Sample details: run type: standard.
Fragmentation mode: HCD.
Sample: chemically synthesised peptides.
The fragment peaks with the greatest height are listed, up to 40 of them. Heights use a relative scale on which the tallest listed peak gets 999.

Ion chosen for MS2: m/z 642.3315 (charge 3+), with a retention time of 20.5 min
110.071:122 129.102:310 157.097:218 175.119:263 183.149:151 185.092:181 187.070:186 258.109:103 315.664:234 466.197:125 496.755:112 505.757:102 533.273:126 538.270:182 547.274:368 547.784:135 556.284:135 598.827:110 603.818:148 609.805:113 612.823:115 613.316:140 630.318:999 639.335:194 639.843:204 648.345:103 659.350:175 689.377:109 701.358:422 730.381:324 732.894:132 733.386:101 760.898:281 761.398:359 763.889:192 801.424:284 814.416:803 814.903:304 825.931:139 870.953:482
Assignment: SPLTSRHSGSTLAPEQTR (99%)
PTMs: none | Molecular formula: C79H133N27O29 | Mass error: -1.9 ppm | Explained intensity: 62% | Bonds covered: 10 of 17 | Precursor neutral mass: 1923.973 Da | Order not fixed by the main ion series: S1-P2, S5-S10, Q16-T17
Peak labels: 110.071 immonium H | 157.097 a2 | 175.119 y1 | 185.092 b2 | 258.109 internal EQ | 315.664 y5(2+) | 496.755 b10-H2O(2+) | 505.757 b10(2+) | 533.273 y4 | 547.274 b11-H2O(2+) | 556.284 b11(2+) | 603.818 b12-H2O(2+) | 612.823 b12(2+) | 630.318 y5 | 639.335 b13-H2O(2+) | 648.345 b13(2+) | 701.358 y6 | 761.398 b15(2+) | 763.889 y14(2+) | 814.416 y15(2+) | 870.953 y16(2+)